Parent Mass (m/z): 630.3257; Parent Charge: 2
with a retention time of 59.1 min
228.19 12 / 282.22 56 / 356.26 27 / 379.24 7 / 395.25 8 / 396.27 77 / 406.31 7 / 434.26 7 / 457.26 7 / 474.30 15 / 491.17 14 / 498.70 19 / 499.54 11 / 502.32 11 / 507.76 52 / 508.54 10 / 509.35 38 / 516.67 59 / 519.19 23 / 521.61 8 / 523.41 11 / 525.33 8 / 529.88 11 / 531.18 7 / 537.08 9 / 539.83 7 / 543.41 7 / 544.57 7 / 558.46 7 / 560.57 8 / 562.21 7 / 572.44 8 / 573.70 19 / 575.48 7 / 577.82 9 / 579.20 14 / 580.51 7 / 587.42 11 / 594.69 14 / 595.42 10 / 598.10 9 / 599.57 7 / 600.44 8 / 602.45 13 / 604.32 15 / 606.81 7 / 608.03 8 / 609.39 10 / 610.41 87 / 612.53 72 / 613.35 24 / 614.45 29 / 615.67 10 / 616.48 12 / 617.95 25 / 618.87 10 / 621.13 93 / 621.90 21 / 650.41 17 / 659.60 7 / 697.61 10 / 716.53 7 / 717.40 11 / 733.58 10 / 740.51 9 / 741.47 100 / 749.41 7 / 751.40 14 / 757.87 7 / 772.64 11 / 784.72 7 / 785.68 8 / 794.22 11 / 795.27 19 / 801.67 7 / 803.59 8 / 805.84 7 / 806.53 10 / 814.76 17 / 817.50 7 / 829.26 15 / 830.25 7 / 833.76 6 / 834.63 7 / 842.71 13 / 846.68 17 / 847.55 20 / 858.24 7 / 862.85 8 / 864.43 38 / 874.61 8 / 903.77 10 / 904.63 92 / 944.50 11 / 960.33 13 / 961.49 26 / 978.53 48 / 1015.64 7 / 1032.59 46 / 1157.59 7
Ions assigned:
| m/z | ion |
|---|---|
| 282.22 | y2+ +PR[Label:13C(6)15N(4)] |
| 396.27 | y3+ +N |
| 509.35 | y4+ +L |
| 610.41 | y5+ +T |
| 741.47 | y6+ +M |
| 904.63 | y7+ +Y |
| 1032.59 | y8+ +Q |
| 516.67 | y8++ |
| 228.19 | b2+ +LN |
| 356.26 | b3+ +Q |
| 519.19 | b4+ +Y |
| 650.41 | b5+ +M |
| 751.40 | b6+ +T |
| 864.43 | b7+ +L |
| 978.53 | b8+ +N |
| 379.24 | y3-NH3+ |
| 1015.64 | y8-NH3+ |
| 502.32 | b4-NH3+ |
| 961.49 | b8-NH3+ |
| 621.13 | parent-H2O++ |
Top candidate: LNQYMTLNPR[Label:13C(6)15N(4)]
Match probability: 99%
Modifications: a heavy SILAC label on R10
Calculated mass: 1258.6368 Da
Mass error: +0.1 ppm
Matched intensity: 48%
Source protein: Citrate synthase (citZ, A0A0H3K8Z0)
Position in protein: 67-76
Protein's organism: Staphylococcus aureus
Observed mass: 1258.637 Da
Residues whose order the peaks leave open: L1-N2, P9-R10

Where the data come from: Organism: Staphylococcus aureus subsp. aureus str. Newman. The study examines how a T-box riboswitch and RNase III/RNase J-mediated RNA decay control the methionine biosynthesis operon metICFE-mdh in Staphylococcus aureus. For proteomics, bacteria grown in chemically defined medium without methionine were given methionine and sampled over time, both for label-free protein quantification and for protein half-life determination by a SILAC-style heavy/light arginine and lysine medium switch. Digestion of the proteins employed trypsin. The fragmentation method was CID. Fragment m/z values are accurate only to about 0.5.